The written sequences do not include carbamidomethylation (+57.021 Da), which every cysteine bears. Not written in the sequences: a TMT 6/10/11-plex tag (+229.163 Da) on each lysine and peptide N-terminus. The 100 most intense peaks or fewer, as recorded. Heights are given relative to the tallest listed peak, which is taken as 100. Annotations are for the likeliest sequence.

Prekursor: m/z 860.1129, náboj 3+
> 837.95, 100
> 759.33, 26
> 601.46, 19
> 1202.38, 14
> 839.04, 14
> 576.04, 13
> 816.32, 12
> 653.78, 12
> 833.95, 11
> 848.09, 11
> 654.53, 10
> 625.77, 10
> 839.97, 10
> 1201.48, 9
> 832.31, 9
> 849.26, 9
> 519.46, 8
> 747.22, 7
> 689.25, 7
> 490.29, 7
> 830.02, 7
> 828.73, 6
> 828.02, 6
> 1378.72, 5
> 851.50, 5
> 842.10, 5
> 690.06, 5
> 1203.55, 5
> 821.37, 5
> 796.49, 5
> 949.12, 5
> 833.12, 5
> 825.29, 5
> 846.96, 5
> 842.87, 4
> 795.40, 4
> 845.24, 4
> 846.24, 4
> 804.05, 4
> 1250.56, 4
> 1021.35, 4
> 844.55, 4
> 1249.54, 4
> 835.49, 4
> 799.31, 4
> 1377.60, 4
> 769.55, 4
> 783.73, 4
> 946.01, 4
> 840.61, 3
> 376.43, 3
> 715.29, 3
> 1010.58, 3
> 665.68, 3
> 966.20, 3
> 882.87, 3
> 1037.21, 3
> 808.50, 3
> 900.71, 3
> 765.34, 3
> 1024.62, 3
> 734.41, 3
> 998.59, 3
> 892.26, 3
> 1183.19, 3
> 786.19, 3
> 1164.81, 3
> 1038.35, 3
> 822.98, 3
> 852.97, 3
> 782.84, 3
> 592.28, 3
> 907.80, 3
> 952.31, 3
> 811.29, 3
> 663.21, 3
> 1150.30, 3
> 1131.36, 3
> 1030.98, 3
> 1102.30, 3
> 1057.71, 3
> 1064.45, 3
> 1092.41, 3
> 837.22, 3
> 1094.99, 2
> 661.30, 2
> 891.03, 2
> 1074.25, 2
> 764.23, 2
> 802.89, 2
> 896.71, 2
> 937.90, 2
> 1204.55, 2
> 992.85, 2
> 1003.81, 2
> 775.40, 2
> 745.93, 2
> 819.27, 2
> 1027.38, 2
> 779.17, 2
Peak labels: y8 (1201.48), y8(2+) (601.46), b5 (811.29), b7(2+) (519.46), b8(2+) (576.04), b9(2+) (625.77), b10(2+) (653.78)
Proposed peptides:
#1 DSYTDLLLVGAPMYM[Oxidation]GTEK 55%
#2 DSYTDLLLVGAPM[Oxidation]YMGTEK 35%
Precursor neutral mass: 2577.317 Da

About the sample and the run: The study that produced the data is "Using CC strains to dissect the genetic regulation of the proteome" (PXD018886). Taxon: Mus musculus. Sample details: material: liver; strain: Collaborative Cross inbred strains (mixed); mixed: 10 Collaborative Cross mice of both sexes plus pooled reference channel. The peptides come from proteins digested with trypsin. The mass spectrometer used was Orbitrap Fusion Lumos, with CID as the fragmentation method. Fragment tolerance: 0.5 m/z.